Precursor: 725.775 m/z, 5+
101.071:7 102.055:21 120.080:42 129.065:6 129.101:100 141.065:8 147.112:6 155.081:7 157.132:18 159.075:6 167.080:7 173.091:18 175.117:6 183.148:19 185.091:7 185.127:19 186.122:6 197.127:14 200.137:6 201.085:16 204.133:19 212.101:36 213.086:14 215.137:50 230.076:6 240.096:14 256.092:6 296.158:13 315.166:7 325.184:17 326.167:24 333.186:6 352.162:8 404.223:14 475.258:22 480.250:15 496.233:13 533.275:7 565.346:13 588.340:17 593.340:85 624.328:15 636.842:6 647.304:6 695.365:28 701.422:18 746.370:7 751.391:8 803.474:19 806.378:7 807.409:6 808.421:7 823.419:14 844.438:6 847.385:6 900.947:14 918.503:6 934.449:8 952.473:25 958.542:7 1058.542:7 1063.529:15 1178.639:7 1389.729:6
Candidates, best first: {"KGFFLPLDGTEALAEQDKFQPNLIEQAKYEGK": "99%"}
Elemental formula: C166H254N40O51; Bonds covered: 17 of 31; Source protein: Maltose-binding protein (malE, Q7AKP1); Location: 108-139; Species: Streptomyces coelicolor; Measured neutral mass: 3623.839 Da
Matched peaks: 101.071 immonium Q | 102.055 immonium E | 120.080 immonium F | 129.101 y1-H2O | 147.112 y1 | 186.122 b2 | 204.133 y2 | 315.166 y3-H2O | 325.184 PNL internal | 326.167 PLD internal | 333.186 b3 | 352.162 GFF internal | 404.223 KFQ internal | 480.250 b4 | 496.233 y4 | 533.275 y9^2 | 565.346 a5 | 593.340 b5 | 624.328 y5 | 695.365 y6 | 803.474 b7 | 807.409 y21^3 | 823.419 y7 | 918.503 b8 | 934.449 y8-H2O | 952.473 y8 | 1058.542 b10-H2O | 1178.639 y10 | 1389.729 b13

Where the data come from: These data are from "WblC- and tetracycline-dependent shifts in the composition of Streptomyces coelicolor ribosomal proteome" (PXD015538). The sample was prepared from Streptomyces coelicolor A3(2). The sample: strain: A3(2); material: 70S ribosome fraction; genotype: wild type; treatment: untreated. The proteins were cleaved with trypsin. These are HCD spectra acquired on Q Exactive.